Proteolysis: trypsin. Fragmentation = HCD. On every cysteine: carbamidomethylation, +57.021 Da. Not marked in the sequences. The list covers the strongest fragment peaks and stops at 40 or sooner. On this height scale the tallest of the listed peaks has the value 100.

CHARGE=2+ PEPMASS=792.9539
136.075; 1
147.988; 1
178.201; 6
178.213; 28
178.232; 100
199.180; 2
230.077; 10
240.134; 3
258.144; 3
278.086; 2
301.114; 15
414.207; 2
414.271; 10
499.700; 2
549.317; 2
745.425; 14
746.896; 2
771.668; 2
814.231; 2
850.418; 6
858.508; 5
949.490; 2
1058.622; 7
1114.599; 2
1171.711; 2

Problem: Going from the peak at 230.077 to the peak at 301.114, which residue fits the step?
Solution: A gap of 71.037 fits alanine (A), residue mass 71.037.

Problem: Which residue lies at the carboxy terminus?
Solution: It is lysine (K).

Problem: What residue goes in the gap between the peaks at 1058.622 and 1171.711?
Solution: The difference is 113.089, which corresponds to leucine or isoleucine (L/I), residue mass 113.084.

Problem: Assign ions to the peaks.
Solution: 414.271 (y4), 745.425 (y7 +PSF), 858.508 (y8 +L), 1058.622 (y10 +TV), 1171.711 (y11 +I), 230.077 (b2 +ND), 301.114 (b3 +A)

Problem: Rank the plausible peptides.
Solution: NDALITVLPSFPGIK (confident, 99%)